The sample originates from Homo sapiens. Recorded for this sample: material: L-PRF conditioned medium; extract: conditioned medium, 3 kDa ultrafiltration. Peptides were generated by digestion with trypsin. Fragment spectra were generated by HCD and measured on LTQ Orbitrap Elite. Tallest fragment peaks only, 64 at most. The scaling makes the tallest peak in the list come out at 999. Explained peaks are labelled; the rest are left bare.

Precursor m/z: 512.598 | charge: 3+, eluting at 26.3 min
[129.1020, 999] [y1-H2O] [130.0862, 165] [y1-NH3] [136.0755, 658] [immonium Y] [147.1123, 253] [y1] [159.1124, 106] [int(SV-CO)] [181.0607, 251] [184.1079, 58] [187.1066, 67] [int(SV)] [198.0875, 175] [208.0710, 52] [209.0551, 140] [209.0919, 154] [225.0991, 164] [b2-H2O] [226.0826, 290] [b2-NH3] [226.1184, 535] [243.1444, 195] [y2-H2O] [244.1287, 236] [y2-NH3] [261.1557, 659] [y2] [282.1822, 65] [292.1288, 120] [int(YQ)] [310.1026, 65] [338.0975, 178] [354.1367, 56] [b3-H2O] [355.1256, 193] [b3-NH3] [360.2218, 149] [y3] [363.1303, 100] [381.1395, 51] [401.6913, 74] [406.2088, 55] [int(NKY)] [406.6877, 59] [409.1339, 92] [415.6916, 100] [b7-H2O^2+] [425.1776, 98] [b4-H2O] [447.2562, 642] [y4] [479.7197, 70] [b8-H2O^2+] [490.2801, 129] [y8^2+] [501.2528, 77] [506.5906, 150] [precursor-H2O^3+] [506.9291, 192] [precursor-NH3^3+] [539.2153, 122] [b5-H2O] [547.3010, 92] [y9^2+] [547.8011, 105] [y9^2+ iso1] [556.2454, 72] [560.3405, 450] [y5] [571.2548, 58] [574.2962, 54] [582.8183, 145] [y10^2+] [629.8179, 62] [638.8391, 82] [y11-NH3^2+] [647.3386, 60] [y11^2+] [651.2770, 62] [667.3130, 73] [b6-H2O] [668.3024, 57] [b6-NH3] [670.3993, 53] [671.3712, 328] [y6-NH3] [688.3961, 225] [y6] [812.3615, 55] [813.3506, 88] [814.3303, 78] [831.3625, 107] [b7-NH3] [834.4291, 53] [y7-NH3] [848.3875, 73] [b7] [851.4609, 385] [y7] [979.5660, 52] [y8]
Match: QNEANKYQISVNK 0.99
PTMs: none
Molecular formula: C65H106N20O23
Calculated monoisotopic mass: 1534.7740 Da
Bond coverage: 11 of 12
Taxon: Homo sapiens
Residues whose order the peaks leave open: Q1-N2